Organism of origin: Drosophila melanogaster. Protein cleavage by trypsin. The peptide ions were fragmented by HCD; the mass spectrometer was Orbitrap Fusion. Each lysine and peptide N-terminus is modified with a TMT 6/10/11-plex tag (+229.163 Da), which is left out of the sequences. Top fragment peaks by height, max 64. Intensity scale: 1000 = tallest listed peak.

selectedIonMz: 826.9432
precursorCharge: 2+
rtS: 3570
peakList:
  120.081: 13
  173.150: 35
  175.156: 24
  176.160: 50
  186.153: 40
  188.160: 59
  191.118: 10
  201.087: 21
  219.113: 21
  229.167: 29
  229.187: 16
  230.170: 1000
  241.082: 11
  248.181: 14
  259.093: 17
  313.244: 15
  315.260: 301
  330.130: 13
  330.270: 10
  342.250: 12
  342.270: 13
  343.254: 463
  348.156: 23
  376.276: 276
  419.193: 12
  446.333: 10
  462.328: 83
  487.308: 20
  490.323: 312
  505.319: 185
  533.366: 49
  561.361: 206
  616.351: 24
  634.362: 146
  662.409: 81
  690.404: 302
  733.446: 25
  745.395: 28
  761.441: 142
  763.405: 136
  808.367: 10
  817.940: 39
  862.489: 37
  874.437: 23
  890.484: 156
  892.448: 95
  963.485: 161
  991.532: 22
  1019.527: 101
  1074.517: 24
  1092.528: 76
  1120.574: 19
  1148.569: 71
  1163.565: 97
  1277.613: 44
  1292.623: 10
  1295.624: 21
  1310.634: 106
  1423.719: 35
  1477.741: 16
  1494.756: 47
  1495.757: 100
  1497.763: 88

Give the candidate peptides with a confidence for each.
- LFAEAEEEEK | 0.99

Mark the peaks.
120.081 -> F immonium | 191.118 -> int. FA-CO | 201.087 -> int. AE | 219.113 -> int. FA | 230.170 -> intact tag | 241.082 -> int. EE-H2O | 259.093 -> int. EE | 315.260 -> a1 | 330.130 -> int. EAE | 343.254 -> b1 | 348.156 -> int. FAE | 376.276 -> y1 | 419.193 -> int. FAEA | 462.328 -> a2 | 487.308 -> y2-H2O | 490.323 -> b2 | 505.319 -> y2 | 533.366 -> a3 | 561.361 -> b3 | 616.351 -> y3-H2O | 634.362 -> y3 | 662.409 -> a4 | 690.404 -> b4 | 733.446 -> a5 | 745.395 -> y4-H2O | 761.441 -> b5 | 763.405 -> y4 | 817.940 -> precursor-H2O^2 | 862.489 -> a6 | 874.437 -> y5-H2O | 890.484 -> b6 | 892.448 -> y5 | 963.485 -> y6 | 991.532 -> a7 | 1019.527 -> b7 | 1074.517 -> y7-H2O | 1092.528 -> y7 | 1120.574 -> a8 | 1148.569 -> b8 | 1163.565 -> y8 | 1277.613 -> b9 | 1292.623 -> y9-H2O | 1310.634 -> y9

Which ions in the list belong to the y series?
y1, y2, y3, y4, y5, y6, y7, y8 and y9.

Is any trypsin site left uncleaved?
Missed cleavages: none.

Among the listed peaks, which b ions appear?
b1, b2, b3, b4, b5, b6, b7, b8 and b9.